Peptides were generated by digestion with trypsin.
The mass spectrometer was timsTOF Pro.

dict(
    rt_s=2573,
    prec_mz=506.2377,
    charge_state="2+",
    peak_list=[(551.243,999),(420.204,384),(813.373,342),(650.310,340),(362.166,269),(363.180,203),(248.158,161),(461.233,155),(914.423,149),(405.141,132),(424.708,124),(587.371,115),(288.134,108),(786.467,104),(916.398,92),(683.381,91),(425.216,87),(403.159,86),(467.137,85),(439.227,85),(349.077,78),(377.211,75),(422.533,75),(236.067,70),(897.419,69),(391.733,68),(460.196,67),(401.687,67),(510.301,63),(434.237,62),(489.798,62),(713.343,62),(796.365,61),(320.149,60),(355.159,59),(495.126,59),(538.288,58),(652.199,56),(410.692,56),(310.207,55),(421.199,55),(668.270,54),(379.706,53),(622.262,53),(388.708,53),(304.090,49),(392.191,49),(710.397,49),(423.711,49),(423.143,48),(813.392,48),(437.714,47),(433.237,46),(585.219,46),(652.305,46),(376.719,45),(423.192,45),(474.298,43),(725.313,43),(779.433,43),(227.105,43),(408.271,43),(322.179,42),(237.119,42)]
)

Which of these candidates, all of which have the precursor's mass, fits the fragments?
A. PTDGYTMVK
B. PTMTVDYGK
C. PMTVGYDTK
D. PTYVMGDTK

Best fit: D
The b and y ion matches total 2 for A, 2 for B, 4 for C and 9 for D.

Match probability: 0.99
Fragment assignments: 248.158 is y2+ | 288.134 is int(VMG) | 304.090 is int(MGD) | 362.166 is b3+ | 363.180 is y3+ | 403.159 is int(VMGD) | 405.141 is int(MGDT) | 420.204 is y4+ | 433.237 is a4+ | 461.233 is b4+ | 551.243 is y5+ | 650.310 is y6+ | 813.373 is y7+ | 914.423 is y8+